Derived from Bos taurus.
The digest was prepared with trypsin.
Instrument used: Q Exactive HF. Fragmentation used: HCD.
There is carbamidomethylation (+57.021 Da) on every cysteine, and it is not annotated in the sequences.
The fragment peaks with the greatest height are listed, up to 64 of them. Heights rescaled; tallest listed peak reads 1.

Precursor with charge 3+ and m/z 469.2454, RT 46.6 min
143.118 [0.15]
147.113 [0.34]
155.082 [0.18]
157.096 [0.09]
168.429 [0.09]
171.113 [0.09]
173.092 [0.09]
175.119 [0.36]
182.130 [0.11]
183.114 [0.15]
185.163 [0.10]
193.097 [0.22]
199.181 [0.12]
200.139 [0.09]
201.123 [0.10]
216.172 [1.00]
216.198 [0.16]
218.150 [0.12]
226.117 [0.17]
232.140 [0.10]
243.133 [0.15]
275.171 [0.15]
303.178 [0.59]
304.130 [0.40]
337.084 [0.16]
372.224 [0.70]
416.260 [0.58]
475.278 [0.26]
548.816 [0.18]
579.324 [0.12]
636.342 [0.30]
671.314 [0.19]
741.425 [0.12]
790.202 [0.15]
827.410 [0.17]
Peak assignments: 303.178: y3+, 416.260: y4+, 175.119: y1+, 636.342: y6+, 671.314: b6+, 827.410: b8+, 579.324: y5+, 232.140: y2+
Top hit: FEHSLGVGYLAGR (confidence 0.99)
Modifications: none | Molecular formula: C64H96N18O18 | Calculated mass: 1404.7150 Da | Bond coverage: 7 of 12 | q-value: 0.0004 | Protein: Deoxynucleoside triphosphate triphosphohydrolase SAMHD1 (SAMHD1, Q0VCA5) | Taxon: Bos taurus | Measured neutral mass: 1404.714 Da